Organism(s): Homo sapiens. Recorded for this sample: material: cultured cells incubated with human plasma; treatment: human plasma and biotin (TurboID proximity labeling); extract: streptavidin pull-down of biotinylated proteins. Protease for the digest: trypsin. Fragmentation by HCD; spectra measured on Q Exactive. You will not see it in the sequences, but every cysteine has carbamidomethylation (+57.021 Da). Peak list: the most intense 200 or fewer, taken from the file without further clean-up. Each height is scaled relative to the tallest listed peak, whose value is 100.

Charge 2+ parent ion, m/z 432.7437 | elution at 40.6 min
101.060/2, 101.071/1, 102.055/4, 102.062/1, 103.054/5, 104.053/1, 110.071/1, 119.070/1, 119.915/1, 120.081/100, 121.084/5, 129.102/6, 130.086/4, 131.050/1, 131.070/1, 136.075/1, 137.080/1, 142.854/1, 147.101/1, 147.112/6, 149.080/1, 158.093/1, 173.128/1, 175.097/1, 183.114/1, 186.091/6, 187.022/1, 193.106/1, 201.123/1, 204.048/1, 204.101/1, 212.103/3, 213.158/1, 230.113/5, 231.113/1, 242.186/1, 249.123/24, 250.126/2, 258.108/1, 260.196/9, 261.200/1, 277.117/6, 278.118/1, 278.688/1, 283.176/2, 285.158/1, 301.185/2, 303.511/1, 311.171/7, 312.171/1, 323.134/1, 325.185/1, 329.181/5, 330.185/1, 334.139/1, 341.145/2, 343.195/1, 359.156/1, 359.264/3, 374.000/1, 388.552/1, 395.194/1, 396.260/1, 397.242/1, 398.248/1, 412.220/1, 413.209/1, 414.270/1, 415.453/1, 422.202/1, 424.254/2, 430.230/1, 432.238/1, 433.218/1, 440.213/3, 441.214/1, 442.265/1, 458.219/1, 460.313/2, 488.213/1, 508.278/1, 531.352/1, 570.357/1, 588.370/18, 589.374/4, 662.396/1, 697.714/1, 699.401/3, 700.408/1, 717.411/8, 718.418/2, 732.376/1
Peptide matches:
* FEGATVLK [very strong, 99%]
PTMs: none; Mass error: -2.8 ppm; Matched intensity: 78%; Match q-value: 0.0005; Source protein: Prolyl 3-hydroxylase 2 (P3H2, Q8IVL5); Protein's organism: Homo sapiens; Observed mass: 863.473 Da; Residues whose order the peaks leave open: none
Assigned peaks: 120.081 is imm(F); 249.123 is a2; 588.370 is y6; 260.196 is y2; 717.411 is y7; 147.112 is y1; 129.102 is y1-H2O; 277.117 is b2; 121.084 is imm(F) iso1; 230.113 is GAT internal; 329.181 is GATV internal; 102.055 is imm(E); 589.374 is y6 iso1; 130.086 is y1-NH3; 212.103 is GAT-H2O internal; 359.264 is y3; 699.401 is y7-H2O; 460.313 is y4; 718.418 is y7 iso1; 250.126 is a2 iso1; 173.128 is TV-CO internal; 242.186 is y2-H2O; 334.139 is b3; 201.123 is TV internal; 261.200 is y2 iso1; 531.352 is y5; 570.357 is y6-H2O; 330.185 is GATV internal iso1; 359.156 is EGAT internal; 213.158 is VL internal; 183.114 is TV-H2O internal; 488.213 is b5-H2O; 700.408 is y7-H2O iso1; 278.118 is b2 iso1; 258.108 is EGA internal